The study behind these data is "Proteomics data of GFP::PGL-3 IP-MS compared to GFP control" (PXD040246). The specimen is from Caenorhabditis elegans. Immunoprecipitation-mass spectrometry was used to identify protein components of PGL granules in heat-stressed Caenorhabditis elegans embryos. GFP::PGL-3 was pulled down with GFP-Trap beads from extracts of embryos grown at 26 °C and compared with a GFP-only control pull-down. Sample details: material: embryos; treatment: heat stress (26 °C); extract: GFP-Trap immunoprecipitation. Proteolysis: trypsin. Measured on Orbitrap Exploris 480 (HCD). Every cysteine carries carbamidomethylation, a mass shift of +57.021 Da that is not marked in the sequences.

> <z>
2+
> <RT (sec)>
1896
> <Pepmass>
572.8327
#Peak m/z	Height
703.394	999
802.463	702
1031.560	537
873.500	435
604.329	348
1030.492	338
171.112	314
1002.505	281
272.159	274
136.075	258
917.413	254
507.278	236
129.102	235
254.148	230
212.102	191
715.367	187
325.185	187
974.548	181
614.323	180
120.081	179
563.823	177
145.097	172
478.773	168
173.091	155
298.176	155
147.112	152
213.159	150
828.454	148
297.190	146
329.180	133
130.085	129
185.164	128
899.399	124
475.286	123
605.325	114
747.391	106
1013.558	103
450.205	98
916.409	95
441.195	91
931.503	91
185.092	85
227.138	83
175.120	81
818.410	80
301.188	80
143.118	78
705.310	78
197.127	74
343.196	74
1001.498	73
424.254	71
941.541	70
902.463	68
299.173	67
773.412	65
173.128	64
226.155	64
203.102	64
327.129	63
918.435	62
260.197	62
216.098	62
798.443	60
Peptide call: IGTAVVENTLK [99%]
Mods: none | Theoretical neutral mass: 1143.6499 Da | Backbone bonds with an ion: 9 of 10 | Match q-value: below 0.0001 | Neutral mass: 1143.651 Da | Residues the ladder does not order: N8-T9
Fragment ions:
129.10: y1-H2O
130.09: y1-NH3
143.12: a2
145.10: int(TA-CO)
147.11: y1
171.11: b2
173.09: int(TA)
216.10: int(NT)
254.15: b3-H2O
260.20: y2
272.16: b3
325.19: b4-H2O
329.18: int(NTL)
343.20: b4
424.25: b5-H2O
475.29: y4
478.77: y9-H2O 2+
507.28: y10-H2O 2+
563.82: precursor-H2O 2+
604.33: y5
703.39: y6
802.46: y7
873.50: y8
974.55: y9
1013.56: y10-H2O
1031.56: y10